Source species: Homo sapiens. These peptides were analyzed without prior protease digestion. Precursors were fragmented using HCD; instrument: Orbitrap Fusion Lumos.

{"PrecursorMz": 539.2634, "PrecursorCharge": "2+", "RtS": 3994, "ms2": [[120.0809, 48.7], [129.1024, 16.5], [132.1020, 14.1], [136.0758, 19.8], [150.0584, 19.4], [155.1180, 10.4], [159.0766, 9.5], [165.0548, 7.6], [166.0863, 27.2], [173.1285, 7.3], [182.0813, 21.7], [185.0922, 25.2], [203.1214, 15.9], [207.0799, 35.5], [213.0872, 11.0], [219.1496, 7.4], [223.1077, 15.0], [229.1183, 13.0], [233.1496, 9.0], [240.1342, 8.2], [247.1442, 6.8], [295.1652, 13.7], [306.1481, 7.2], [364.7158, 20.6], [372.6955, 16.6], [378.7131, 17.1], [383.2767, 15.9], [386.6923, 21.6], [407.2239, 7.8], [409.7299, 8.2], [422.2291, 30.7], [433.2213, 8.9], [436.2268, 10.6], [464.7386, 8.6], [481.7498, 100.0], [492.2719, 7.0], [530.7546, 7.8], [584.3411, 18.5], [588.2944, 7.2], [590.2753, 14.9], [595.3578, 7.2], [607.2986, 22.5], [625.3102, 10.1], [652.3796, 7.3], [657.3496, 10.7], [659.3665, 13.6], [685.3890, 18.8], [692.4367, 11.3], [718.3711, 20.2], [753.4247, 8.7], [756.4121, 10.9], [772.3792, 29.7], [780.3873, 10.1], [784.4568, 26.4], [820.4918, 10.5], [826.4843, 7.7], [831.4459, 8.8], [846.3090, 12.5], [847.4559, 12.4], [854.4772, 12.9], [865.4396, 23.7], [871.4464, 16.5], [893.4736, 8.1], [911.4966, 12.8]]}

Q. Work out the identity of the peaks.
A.
- imm F, 120.08
- y1, 150.06
- a2, 185.09
- y2, 207.08
- b2, 213.09
- int(FV-28), 219.15
- int(FV), 247.14
- y3, 306.15
- b6^2+, 386.69
- y7^2+, 433.22
- b7^2+, 436.23
- b8^2+, 464.74
- y8^2+, 481.75
- p-17^2+, 530.75
- y5, 590.28
- b5-18, 607.30
- b5, 625.31
- int(PFKHF), 657.35
- y6, 718.37
- b6, 772.38
- y7, 865.44
- b7, 871.45

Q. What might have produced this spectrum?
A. DPFKHFVGM
Confidence: 99%
Likely interfering peptide: RLLPDGTTGF (2+, m/z 538.79): y1 166.09, y2 223.11, b3 383.28, b5 595.36, b6 652.38, b7 753.42, b8 854.48, b9 911.50